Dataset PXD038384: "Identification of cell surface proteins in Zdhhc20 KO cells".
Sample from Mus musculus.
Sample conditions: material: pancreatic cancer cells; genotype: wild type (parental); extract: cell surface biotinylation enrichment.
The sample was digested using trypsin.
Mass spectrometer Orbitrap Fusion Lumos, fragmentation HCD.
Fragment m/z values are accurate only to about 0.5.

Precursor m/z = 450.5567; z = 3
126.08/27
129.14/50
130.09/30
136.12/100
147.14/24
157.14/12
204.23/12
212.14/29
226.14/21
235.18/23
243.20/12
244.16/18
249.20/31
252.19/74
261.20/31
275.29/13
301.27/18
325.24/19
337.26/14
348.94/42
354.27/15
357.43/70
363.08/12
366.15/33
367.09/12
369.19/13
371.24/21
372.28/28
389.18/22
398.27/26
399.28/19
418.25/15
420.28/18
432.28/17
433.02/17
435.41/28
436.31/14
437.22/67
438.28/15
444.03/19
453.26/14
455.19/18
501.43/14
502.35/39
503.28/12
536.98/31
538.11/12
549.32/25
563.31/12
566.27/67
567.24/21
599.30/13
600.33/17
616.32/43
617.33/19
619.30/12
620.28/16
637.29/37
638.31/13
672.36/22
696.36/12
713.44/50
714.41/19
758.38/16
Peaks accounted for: 147.14 y1; 261.20 y2; 389.18 y3; 502.35 y4; 616.32 y5; 713.44 y6; 357.43 y6++; 252.19 b2; 366.15 b3; 437.22 b4; 566.27 b5; 637.29 b6; 129.14 y1-H2O; 243.20 y2-H2O; 244.16 y2-NH3; 371.24 y3-H2O; 599.30 y5-NH3; 619.30 b6-H2O; 438.28 b4 13C; 503.28 y4 13C; 567.24 b5 13C; 617.33 y5 13C; 638.31 b6 13C; 714.41 y6 13C
Proposed sequence: NHNAEAPNLQNK 99%
Elemental formula: C55H88N20O20
Bonds covered: 10 of 11
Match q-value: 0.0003
Residues the ladder does not order: N1-H2